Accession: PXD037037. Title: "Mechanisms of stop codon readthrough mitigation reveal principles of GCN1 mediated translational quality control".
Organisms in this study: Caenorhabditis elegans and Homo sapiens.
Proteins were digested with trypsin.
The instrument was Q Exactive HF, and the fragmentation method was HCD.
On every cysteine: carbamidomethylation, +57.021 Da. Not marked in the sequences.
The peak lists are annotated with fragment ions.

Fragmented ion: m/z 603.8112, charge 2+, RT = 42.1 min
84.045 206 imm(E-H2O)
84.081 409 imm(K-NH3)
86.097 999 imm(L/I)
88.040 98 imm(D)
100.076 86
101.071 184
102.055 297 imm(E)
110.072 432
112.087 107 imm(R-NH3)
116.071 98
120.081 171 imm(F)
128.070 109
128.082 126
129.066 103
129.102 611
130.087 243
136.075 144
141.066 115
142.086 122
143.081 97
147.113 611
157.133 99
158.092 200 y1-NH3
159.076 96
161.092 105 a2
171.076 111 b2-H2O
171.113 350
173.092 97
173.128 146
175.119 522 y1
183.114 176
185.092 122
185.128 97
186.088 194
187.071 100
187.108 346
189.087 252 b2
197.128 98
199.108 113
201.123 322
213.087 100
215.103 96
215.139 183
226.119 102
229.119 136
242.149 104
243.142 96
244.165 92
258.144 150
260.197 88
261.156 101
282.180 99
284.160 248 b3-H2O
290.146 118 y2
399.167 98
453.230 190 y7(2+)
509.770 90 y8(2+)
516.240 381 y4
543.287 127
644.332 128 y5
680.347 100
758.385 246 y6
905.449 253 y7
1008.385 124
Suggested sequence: TSLFNKPEDR
Probability correct: 99%
Runners-up: none found
PTMs: none
Mass error: +3.1 ppm
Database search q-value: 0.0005
Organism: Caenorhabditis elegans
Precursor neutral mass: 1205.608 Da
Residues whose order the peaks leave open: T1-S2, P7-E8